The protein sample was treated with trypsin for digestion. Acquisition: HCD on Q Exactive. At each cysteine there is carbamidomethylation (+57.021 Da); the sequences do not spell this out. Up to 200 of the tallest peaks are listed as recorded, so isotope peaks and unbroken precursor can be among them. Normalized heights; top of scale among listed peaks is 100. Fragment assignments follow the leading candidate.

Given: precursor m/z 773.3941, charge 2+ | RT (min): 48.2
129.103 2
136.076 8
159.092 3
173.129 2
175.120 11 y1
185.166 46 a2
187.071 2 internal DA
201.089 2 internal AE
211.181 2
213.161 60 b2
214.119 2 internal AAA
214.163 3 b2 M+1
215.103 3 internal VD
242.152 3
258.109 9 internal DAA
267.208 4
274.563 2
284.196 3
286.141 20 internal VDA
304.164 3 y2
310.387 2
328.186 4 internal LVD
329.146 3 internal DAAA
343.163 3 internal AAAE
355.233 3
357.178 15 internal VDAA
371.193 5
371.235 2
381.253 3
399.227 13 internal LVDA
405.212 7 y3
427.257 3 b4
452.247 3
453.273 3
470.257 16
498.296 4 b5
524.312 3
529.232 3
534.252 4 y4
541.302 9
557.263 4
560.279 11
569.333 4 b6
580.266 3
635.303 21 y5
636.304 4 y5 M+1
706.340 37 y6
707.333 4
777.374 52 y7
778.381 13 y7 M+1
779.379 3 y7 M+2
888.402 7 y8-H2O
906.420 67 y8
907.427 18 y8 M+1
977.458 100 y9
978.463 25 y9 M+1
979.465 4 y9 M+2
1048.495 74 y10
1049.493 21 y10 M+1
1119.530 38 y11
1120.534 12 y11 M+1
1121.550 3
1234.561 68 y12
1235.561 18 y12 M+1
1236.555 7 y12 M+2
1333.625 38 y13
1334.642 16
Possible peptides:
  VLVDAAAEAATETER (99%)
PTMs: none
Theoretical neutral mass: 1544.7682 Da
Precursor mass error: +3.5 ppm
Intensity explained: 88%
Neutral mass: 1544.774 Da
Residues the ladder does not order: V1-L2